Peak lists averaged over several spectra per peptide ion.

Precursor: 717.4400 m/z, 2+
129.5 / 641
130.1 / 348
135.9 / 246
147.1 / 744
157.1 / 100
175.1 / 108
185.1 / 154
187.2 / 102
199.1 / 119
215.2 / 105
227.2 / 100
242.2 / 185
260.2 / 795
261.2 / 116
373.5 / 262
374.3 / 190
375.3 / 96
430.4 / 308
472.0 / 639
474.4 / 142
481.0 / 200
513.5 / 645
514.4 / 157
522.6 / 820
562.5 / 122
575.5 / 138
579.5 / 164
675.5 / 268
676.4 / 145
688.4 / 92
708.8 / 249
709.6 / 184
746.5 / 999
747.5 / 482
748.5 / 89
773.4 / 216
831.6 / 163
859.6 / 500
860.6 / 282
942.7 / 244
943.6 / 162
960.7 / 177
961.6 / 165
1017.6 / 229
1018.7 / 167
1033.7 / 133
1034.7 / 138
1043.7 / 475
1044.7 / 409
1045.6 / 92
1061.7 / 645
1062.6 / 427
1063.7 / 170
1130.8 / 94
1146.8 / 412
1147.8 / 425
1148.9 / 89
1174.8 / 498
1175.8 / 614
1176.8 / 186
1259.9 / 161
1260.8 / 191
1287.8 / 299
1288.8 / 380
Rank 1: RELYLAITTILK
Probability: 99%
Next best: -
Monoisotopic mass: 1432.8654 Da
Backbone bonds with an ion: 7 of 11
Residues the ladder does not order: R1-L5
Peak annotations:
147.1 y1
260.2 y2
373.5 y3
474.4 y4
575.5 y5
688.4 y6
675.5 b5
746.5 b6
859.6 b7
430.4 b7++
960.7 b8
481.0 b8++
1061.7 b9
1174.8 b10
1287.8 b11
130.1 y1-NH3
1130.8 y10-H2O
1260.8 y11-NH3
942.7 b8-H2O
1043.7 b9-H2O
831.6 a7
1033.7 a9
1259.9 a11 or y11-H2O
708.8 precursor-H2O++
676.4 b5 isotope
747.5 b6 isotope
860.6 b7 isotope
1062.6 b9 isotope

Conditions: The analysed material came from Zea mays. Fragmentation was done with HCD. The fragment scans are low resolution (about ±0.5 m/z).